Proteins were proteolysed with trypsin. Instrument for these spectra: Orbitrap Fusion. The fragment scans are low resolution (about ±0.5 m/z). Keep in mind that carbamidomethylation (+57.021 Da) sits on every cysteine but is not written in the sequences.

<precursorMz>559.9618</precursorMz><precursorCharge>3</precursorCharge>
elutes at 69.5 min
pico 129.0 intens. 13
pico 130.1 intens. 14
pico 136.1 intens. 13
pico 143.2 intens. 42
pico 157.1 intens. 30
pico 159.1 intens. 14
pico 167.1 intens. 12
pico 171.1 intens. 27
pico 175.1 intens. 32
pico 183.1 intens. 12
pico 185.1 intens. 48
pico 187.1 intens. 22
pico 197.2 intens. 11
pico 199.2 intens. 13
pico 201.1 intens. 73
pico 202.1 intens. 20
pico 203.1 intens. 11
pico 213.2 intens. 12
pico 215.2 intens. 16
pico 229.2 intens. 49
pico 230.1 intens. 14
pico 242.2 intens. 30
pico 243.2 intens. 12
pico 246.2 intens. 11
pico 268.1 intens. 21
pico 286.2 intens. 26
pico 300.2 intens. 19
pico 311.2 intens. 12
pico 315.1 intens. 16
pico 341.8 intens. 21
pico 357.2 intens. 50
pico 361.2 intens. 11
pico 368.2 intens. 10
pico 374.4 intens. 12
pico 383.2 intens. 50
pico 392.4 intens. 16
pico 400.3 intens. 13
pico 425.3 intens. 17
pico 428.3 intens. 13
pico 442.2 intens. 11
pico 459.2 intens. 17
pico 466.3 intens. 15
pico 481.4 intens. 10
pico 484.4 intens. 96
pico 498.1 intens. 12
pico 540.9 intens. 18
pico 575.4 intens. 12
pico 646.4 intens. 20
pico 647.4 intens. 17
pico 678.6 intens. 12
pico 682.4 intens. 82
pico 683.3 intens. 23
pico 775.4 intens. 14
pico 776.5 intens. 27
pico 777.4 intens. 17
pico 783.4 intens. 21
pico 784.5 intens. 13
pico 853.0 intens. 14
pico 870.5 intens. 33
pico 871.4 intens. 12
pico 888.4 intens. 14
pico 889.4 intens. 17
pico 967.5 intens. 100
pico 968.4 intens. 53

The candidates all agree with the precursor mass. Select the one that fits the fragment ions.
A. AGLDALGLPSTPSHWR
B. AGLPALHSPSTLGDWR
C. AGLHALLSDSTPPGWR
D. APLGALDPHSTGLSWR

A, i.e. AGLDALGLPSTPSHWR. The counts of b and y ions that match are 16 for A, 8 for B, 7 for C and 2 for D.

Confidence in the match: 99%
Marked peaks:
b2: 129.0
y1-H2O: 157.1
immonium W: 159.1
y1: 175.1
b3: 242.2
y5(2+): 341.8
b4: 357.2
y2: 361.2
y6(2+): 392.4
a5: 400.3
b5: 428.3
y8(2+): 484.4
y9(2+): 540.9
y5: 682.4
y5 13C: 683.3
y14(2+): 775.4
y6: 783.4
y6 13C: 784.5
y7: 870.5
y7 13C: 871.4
y8: 967.5
y8 13C: 968.4